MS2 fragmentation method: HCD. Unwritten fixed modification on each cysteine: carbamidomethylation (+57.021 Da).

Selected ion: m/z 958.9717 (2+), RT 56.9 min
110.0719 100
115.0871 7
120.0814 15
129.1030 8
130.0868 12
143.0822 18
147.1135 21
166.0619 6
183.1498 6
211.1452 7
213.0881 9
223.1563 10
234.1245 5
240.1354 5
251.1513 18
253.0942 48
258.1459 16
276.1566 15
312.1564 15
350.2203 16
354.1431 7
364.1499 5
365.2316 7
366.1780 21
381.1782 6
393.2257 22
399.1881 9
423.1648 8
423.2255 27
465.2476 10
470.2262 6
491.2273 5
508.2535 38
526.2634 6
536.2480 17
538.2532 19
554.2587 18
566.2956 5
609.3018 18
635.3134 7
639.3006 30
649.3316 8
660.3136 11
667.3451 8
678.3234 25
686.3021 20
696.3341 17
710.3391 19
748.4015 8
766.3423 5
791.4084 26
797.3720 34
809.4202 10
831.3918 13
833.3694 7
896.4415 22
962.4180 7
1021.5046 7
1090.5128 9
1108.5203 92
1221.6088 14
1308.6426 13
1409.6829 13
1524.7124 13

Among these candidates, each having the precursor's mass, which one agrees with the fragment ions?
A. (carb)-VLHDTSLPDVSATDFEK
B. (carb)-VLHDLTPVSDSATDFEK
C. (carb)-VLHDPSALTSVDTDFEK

A fits best.

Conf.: 0.99
Fragment matches:
147.11 y1
276.16 y2
423.23 y3
538.25 y4
639.30 y5
710.34 y6
797.37 y7
896.44 y8
1108.52 y10
1221.61 y11
1308.64 y12
1409.68 y13
1524.71 y14
831.39 y15²⁺
143.08 b1
393.23 b3
508.25 b4
609.30 b5
696.33 b6
809.42 b7
1021.50 b9
129.10 y1-H2O
130.09 y1-NH3
258.15 y2-H2O
1090.51 y10-H2O
678.32 b6-H2O
791.41 b7-H2O
115.09 a1
365.23 a3
183.15 LP-CO internal
211.15 LP internal
213.09 PD internal
223.16 LH-CO internal
251.15 LH internal
253.09 HD internal
312.16 PDV internal
354.14 HDT internal
364.15 TDF internal
366.18 LHD internal
399.19 PDVS internal
470.23 PDVSA internal
110.07 immonium H
120.08 immonium F